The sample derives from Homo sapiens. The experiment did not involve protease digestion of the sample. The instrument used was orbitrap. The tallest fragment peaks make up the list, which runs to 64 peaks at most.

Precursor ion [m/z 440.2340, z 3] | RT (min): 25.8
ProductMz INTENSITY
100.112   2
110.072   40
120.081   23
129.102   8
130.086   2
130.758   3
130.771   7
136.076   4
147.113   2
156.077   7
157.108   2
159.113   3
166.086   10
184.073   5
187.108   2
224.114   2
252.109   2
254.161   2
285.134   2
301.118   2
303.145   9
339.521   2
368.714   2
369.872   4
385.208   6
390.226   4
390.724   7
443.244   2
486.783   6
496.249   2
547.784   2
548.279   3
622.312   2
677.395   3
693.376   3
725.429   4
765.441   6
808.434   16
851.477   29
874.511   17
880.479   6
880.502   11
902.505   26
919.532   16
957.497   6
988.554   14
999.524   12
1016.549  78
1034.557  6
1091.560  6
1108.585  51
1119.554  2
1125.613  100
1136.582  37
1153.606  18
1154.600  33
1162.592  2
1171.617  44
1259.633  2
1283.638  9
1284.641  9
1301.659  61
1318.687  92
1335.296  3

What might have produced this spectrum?
#1 RPRLNQHNHF, secure

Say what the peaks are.
110.072 H immonium
120.081 F immonium
166.086 y1
254.161 b2
285.134 y2-H2O
303.145 y2
443.244 b7-NH3++
765.441 b6
874.511 a7
902.505 b7
988.554 a8
999.524 b8-NH3
1016.549 b8
1125.613 a9
1136.582 b9-NH3
1153.606 b9
1162.592 y9
1318.687 parent

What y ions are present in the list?
y1, y2 and y9.

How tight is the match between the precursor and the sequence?
theoretical_mz=440.2340; error=-0.1 ppm.

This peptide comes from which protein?
E3 ubiquitin-protein ligase AMFR (AMFR, Q9UKV5), residues 412 to 421.

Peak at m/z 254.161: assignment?
The annotation at m/z 254.161 is b2, which stands for the first 2 residues (RP), charge 1+.